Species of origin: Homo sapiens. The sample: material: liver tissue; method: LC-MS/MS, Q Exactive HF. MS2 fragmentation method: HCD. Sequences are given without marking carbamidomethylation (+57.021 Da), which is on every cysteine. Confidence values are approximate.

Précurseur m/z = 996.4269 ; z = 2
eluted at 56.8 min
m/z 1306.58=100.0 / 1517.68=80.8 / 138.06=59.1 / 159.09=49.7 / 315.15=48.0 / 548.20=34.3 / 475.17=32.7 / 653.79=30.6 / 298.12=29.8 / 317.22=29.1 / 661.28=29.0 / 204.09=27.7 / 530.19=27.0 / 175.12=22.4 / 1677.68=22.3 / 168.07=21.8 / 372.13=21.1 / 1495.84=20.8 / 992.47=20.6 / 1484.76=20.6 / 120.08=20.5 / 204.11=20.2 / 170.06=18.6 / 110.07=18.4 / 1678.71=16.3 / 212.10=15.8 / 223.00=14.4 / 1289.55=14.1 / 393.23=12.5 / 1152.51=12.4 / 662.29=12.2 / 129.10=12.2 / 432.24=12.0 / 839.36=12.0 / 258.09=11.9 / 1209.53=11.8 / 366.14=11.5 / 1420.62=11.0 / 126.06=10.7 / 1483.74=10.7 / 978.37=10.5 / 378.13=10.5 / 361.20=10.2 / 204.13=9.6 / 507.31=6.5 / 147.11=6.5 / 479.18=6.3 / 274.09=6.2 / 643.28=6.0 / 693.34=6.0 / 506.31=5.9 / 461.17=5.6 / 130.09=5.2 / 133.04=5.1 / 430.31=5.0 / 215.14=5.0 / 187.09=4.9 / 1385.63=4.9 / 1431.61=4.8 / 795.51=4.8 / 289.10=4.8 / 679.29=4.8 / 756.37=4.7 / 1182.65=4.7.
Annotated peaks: y1 +R at 175.12, y2 +W at 361.20, y3 +A at 432.24, y8 at 992.47, y9 +C at 1152.51, y10 +G at 1209.53, y11 +P at 1306.58, y11++ at 653.79, y12 +N at 1420.62, y13 +P at 1517.68, y14++ +C at 839.36, b2 +WQ at 315.15, b3 +C at 475.17, y11-NH3 at 1289.55, b2-NH3 at 298.12, internal-PN at 212.10, internal-CP at 258.09, internal-QC at 289.10, internal-CPN at 372.13, imm F at 120.08, imm C(cam) at 133.04, imm W at 159.09
Candidate peptides:
* WQCPNPGCGNQNFAWR (99%)
Modified residues: only the fixed ones | Monoisotopic mass: 1990.8315 Da | Error: +3.9 ppm | Explained intensity: 50% | Backbone bonds with an ion: 10 of 15 | From protein: RNA-binding protein EWS (EWSR1, Q01844) | Organism: Homo sapiens | Measured neutral mass: 1990.839 Da